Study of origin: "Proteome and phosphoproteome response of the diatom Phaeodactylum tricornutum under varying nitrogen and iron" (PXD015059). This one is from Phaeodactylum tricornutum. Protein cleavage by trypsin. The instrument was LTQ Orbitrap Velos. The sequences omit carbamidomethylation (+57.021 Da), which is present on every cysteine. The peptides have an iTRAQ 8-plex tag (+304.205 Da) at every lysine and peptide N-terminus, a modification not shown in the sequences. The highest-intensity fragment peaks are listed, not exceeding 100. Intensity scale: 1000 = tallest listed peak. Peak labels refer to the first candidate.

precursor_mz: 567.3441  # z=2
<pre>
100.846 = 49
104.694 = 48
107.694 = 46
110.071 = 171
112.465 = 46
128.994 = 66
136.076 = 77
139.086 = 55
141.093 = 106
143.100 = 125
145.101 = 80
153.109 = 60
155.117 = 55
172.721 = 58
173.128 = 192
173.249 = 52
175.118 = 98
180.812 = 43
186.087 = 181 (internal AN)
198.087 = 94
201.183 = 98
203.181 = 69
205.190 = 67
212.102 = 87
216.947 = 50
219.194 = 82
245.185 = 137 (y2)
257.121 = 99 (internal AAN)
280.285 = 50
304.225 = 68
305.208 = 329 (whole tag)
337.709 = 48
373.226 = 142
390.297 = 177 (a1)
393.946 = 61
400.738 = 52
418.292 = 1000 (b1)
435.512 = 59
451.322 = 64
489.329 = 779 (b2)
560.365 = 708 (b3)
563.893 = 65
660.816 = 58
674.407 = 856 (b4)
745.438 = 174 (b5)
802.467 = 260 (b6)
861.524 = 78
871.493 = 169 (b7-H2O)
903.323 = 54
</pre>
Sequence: IAANAGSIL - 99%
PTMs: only the fixed ones
Theoretical neutral mass: 1132.6759 Da
Backbone bonds with an ion: 7 of 8
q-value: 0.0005
From protein: 60S ribosomal protein L23 (rpl14, B7GDH3)
Taxon: Phaeodactylum tricornutum
Stretches of unproven order: none